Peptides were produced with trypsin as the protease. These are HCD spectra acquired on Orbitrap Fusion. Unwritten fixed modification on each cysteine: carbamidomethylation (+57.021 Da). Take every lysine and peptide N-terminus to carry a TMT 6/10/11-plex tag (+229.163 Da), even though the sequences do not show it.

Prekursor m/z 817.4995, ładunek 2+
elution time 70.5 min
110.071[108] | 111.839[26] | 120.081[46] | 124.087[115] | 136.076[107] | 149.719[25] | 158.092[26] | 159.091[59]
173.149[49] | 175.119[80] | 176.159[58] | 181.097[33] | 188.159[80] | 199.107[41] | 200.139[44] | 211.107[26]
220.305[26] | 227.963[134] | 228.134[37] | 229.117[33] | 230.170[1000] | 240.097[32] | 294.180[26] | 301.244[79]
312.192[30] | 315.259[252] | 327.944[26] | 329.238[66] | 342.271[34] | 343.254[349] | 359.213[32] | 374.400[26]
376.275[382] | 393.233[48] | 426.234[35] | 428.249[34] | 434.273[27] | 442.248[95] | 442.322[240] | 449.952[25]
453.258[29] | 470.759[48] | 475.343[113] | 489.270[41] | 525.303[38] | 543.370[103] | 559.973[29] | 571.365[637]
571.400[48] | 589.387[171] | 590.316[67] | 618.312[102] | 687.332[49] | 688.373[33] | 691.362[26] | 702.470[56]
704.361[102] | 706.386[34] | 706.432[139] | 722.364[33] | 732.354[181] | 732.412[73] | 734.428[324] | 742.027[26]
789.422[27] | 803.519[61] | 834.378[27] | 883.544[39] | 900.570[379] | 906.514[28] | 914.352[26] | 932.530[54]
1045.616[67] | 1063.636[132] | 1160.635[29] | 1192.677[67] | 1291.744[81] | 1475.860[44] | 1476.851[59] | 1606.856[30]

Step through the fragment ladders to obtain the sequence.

The precursor has m/z 817.4995 and charge 2+, which gives a neutral mass of 1632.984 Da.

y fragments, read from the C-terminus, starting with one water and one proton (19.018):
y1 376.275: +357.257 = K(+229.16)
y2 475.343: +99.068 = V
y3 589.387: +114.044 = N
y4 702.470: +113.083 = L/I
y5 803.519: +101.049 = T
y6 900.570: +97.051 = P
y7 1063.636: +163.066 = Y
y8 1192.677: +129.041 = E
y9 1291.744: +99.067 = V
Going from the last y ion to the whole peptide (MH+): 342.25 = L/I with the terminal +229.16

b-ion ladder, read starting at the N-terminus, from a single proton (1.007):
b1 343.254: +342.247 = L/I with the terminal +229.16
b2 442.322: +99.068 = V
b3 571.365: +129.043 = E
b4 734.428: +163.063 = Y
b6 932.530: +198.102 = tentatively P + T, order unknown
b7 1045.616: +113.086 = L/I
Delta (MH+ - H2O - last b): 570.37 = an unassigned stretch

We match the spectrum to IVEYPTLNVK, calculated mass 1632.986 Da. The mass differences alone cannot distinguish L from I.

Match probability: 99%
Peak labels: 136.076: immonium Y | 181.097: int(PT-H2O) | 199.107: int(PT) | 200.139: int(LN-CO) | 211.107: int(VE-H2O) | 228.134: int(LN) | 229.117: int(VE) | 230.170: tag ion | 294.180: int(PTL-H2O) | 312.192: int(PTL) | 315.259: a1+ | 343.254: b1+ | 376.275: y1+ | 426.234: int(PTLN) | 428.249: int(TLNV) | 442.322: b2+ | 475.343: y2+ | 525.303: int(PTLNV) | 543.370: a3+ | 571.365: b3+ | 589.387: y3+ | 702.470: y4+ | 706.432: a4+ | 734.428: b4+ | 803.519: y5+ | 883.544: y6-NH3+ | 900.570: y6+ | 932.530: b6+ | 1045.616: b7+ | 1063.636: y7+ | 1192.677: y8+ | 1291.744: y9+